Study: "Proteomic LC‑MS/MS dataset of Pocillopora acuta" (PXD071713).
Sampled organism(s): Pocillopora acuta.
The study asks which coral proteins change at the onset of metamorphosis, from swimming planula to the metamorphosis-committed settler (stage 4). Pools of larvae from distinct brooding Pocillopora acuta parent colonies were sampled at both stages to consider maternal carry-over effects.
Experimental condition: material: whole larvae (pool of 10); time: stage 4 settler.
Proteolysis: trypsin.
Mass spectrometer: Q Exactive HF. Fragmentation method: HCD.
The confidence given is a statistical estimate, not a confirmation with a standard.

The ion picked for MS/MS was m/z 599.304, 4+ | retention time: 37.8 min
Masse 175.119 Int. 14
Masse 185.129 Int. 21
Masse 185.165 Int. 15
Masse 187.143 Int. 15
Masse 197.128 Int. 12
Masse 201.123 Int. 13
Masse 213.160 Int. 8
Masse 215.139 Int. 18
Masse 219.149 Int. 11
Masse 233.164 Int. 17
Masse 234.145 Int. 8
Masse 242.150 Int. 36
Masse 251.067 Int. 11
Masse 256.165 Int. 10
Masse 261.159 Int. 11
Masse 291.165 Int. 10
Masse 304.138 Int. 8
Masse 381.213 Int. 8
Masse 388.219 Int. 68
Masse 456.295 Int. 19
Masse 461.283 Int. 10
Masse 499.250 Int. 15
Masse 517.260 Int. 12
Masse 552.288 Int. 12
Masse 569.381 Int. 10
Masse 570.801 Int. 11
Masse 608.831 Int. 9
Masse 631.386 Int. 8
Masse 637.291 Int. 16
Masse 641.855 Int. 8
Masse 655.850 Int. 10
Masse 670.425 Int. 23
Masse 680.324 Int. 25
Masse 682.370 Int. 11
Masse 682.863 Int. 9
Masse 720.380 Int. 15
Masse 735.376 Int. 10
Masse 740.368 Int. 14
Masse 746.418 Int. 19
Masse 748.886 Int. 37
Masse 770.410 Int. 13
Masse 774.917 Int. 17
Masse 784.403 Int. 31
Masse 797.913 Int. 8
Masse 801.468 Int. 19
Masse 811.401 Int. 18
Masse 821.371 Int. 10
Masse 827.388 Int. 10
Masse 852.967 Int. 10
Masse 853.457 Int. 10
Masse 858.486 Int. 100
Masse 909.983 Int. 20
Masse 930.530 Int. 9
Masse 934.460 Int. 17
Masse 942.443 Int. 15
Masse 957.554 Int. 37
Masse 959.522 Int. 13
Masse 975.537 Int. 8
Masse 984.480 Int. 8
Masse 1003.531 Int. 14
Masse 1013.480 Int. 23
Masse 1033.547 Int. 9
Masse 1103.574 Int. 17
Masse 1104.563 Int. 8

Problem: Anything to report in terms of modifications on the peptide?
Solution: Negative.

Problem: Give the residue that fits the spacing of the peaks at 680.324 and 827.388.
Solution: A gap of 147.064 fits phenylalanine (F), residue mass 147.068.

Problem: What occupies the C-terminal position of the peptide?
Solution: Lysine, K.

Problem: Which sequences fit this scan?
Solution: {"WRYPSLSIHGIEGAFYEPGSK": "99%"}

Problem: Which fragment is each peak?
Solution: y(2) 234.145, y(3) 291.165, y(4) 388.219, y(5)-H2O 499.250, y(5) 517.260, b(9)++ 570.801, b(11)++ 655.850, y(6) 680.324, b(12)++ 720.380, b(13)-NH3++ 740.368, b(13)++ 748.886, b(14)++ 784.403, y(7) 827.388, a(8) 975.537, b(8) 1003.531, y(20)++ 1104.563

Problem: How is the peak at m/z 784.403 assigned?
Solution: At m/z 784.403 the ion is b(14)++, which denotes the first 14 residues (WRYPSLSIHGIEGA), charge 2+.

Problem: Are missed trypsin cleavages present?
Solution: 1, C-terminal to R2.

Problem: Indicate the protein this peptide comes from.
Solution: Peptidase M20 dimerisation domain-containing protein (pdam_00013783, A0A3M6UGG1, Pocillopora damicornis), residues 331 to 351 (shared; other genes: 1).